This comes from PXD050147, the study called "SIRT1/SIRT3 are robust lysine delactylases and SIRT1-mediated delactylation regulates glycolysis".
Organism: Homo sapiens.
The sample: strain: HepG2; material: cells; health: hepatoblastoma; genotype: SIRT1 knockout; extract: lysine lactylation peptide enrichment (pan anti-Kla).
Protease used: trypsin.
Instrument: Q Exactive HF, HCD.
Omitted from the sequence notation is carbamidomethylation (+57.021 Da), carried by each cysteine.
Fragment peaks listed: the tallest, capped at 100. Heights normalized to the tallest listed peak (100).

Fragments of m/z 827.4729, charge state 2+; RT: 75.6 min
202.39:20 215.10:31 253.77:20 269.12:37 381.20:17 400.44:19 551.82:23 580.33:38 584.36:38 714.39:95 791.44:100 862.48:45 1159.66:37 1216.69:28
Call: ILPNGPK(lac)APVTGYVR
Estimated probability: 40%
Observed mass: 1652.931 Da
Ion assignments: {"internal PNG": 269.12, "y10^2": 580.33, "y13^2": 714.39, "y7": 791.44, "y8": 862.48, "y10": 1159.66, "y11": 1216.69}